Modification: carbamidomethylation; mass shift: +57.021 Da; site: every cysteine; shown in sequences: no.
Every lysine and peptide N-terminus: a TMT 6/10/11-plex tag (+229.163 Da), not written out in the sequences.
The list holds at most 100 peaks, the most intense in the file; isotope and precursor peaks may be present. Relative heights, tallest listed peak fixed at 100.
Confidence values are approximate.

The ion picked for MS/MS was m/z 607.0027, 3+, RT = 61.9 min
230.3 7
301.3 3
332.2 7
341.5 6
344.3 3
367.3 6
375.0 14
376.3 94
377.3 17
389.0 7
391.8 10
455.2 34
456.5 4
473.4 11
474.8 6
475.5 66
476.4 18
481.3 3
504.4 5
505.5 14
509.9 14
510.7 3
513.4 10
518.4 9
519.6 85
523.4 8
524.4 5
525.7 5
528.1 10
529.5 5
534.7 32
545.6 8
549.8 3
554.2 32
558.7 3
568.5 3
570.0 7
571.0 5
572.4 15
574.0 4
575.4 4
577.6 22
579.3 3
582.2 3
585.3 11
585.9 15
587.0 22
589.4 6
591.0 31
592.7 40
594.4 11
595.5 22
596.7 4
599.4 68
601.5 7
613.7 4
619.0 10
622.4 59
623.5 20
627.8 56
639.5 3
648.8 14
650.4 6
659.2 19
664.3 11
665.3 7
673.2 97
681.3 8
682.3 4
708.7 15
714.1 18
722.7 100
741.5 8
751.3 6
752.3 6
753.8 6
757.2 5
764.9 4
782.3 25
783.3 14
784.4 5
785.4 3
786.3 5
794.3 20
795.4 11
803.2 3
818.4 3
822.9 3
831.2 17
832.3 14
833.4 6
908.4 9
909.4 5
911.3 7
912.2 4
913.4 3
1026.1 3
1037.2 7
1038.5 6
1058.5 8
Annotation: 376.3: y1, 475.5: y2, 622.4: y3, 782.3: y4, 391.8: y4^2, 513.4: y6^2, 570.0: y7^2, 367.3: b1, 481.3: b2, 594.4: b3, 681.3: b4, 794.3: b5, 908.4: b6, 455.2: b6^2, 519.6: b7^2, 599.4: b8^2, 673.2: b9^2, 722.7: b10^2, 377.3: y1 iso1, 476.4: y2 iso1, 623.5: y3 iso1, 682.3: b4 iso1, 783.3: y4 iso1, 795.4: b5 iso1, 909.4: b6 iso1
First choice: HNLSLNECFVK
Reliability: very high, 99%
Could also be: none close
Molecular formula: C75[13C]8H133N19[15N]2O22S
Theoretical neutral mass: 1817.9864 Da
Precursor error: -0.1 ppm
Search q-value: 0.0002
Neutral mass: 1817.986 Da
Order taken from the database: none

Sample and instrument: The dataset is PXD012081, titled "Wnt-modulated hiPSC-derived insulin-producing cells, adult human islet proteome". Organism: Homo sapiens. Conditions of this sample: run type: fraction series; material: hiPSC-derived pancreatic endocrine cells and adult pancreatic islets (mixed in TMT pool); extract: basic pH reversed-phase peptide fraction. Enzymatic digestion was performed using trypsin. MS/MS on Orbitrap Fusion, fragmentation by CID. Low-resolution MS/MS; allow 0.5 m/z on fragment masses.